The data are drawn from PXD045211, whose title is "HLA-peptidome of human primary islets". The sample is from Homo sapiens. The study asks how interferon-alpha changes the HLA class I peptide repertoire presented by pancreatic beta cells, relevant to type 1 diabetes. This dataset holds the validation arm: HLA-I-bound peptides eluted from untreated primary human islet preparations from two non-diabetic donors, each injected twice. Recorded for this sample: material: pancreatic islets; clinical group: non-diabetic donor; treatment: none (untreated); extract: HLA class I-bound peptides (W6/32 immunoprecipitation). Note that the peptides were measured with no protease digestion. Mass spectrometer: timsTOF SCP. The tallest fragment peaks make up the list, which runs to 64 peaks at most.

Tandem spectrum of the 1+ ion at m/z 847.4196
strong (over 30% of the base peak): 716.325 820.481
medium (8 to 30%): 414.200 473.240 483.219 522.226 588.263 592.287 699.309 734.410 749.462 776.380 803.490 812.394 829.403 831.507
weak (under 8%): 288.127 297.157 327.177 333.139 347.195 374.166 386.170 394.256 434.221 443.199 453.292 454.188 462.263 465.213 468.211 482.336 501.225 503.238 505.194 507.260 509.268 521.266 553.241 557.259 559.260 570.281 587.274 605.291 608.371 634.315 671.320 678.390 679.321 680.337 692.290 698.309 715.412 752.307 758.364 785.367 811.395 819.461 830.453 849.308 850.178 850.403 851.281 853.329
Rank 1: APSASSSQL (confidence 99%)
Chemical formula: C34H58N10O15; Error: +4.7 ppm; Matched intensity: 39%; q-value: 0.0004; From protein: Inactive tyrosine-protein kinase PRAG1 (PRAG1, Q86YV5); Species: Homo sapiens; Measured neutral mass: 846.412 Da
Interpreted peaks: y3 at 347.195; y4 at 434.221; y5 at 521.266; y6 at 592.287; y7 at 679.321; y8 at 776.380; b4 at 327.177; b5 at 414.200; b6 at 501.225; b7 at 588.263; b8 at 716.325; y5-H2O at 503.238; y8-H2O at 758.364; b6-H2O at 483.219; b8-H2O at 698.309; b8-NH3 at 699.309; a6 at 473.240; p-H2O at 829.403; internal SASS at 333.139